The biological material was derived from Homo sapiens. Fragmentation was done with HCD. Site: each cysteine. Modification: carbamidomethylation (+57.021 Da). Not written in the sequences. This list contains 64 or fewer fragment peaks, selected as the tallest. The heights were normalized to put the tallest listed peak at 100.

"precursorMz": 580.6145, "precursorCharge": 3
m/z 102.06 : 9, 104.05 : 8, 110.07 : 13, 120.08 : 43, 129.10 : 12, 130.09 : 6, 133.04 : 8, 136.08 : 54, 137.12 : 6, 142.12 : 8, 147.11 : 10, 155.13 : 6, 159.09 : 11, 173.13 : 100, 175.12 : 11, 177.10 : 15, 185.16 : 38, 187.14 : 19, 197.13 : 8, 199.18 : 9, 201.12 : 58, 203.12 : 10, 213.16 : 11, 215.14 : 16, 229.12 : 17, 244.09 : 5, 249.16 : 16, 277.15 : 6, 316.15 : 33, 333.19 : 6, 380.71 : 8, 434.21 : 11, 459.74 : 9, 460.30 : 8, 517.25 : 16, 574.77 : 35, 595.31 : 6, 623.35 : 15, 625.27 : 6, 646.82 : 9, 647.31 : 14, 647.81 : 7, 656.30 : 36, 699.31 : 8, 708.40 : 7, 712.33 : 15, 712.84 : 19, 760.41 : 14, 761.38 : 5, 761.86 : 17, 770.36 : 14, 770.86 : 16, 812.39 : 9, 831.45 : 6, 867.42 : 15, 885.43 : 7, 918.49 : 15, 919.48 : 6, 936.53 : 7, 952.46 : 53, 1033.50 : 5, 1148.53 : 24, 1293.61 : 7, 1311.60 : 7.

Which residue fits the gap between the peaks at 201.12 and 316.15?
The gap comes to 115.03. The residue that fits is aspartate (D), residue mass 115.03.

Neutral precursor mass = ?
M = (m/z − 1.00728) × 3 = 1738.822 Da.

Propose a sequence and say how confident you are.
SLDLYN[Deamidated]DSAHYALTR (near certain, 99%)

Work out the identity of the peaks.
immonium H: 110.07
immonium Y: 136.08
a2: 173.13
y1: 175.12
internal LT-CO: 187.14
internal LT-H2O: 197.13
b2: 201.12
internal LT: 215.14
internal LD: 229.12
internal LY-CO: 249.16
internal LY: 277.15
b3: 316.15
y6++: 380.71
y8++: 459.74
y9++: 517.25
y10++: 574.77
y5: 623.35
y11++: 656.30
y12++: 712.84
y6: 760.41
y13++: 770.36
y7: 831.45
y9: 1033.50
y10: 1148.53
y11: 1311.60